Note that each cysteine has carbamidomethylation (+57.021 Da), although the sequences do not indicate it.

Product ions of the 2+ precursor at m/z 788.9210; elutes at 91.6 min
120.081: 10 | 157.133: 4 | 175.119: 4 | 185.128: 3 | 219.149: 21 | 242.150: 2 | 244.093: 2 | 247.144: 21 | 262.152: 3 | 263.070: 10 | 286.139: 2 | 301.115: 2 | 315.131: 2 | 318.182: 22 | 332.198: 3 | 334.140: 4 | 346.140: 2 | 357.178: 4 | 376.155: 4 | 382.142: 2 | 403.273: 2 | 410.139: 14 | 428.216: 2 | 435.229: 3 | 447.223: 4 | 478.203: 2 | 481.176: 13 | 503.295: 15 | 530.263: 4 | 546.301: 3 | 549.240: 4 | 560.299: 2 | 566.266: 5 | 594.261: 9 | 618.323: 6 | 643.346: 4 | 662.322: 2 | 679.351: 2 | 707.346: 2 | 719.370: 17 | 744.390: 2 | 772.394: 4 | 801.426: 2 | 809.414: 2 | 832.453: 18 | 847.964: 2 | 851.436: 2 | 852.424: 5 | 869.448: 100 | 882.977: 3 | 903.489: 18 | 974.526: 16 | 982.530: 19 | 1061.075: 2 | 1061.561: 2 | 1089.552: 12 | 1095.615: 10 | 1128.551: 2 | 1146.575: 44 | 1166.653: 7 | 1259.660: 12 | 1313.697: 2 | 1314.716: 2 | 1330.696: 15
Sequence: FVALGDAALTDGALSR, probability 99%
Molecular formula: C69H113N19O23
Calculated monoisotopic mass: 1575.8257 Da
Error: +1.1 ppm
Cleavages seen: 12 of 15
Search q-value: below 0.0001
Species: Mycobacterium tuberculosis
Precursor neutral mass: 1575.827 Da
Explained peaks: y1 175.119; y2 262.152; y5 503.295; y6 618.323; y7 719.370; y8 832.453; y9 903.489; y10 974.526; y11 1089.552; y12 1146.575; y13 1259.660; y14 1330.696; b2 247.144; b3 318.182; a2 219.149; int AL-CO 157.133; int AL 185.128; int ALG 242.150; int GDA 244.093; int LGD 286.139; int GDAA 315.131; int ALGD 357.178; imm(F) 120.081
Probable co-eluting peptide: M(ox)DFALLPPEVNSAR/2 at m/z 788.40, with b2 263.070; b3 410.139; b4 481.176; y5 546.301; b5 594.261; b6 707.346; y7 772.394; y8 869.448; y9 982.530; y10 1095.615; y11 1166.653

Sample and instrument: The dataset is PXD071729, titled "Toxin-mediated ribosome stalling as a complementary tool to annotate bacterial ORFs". Taxon: Mycobacterium tuberculosis H37Rv. Peptides were generated by digestion with trypsin. Data were collected on Orbitrap Eclipse.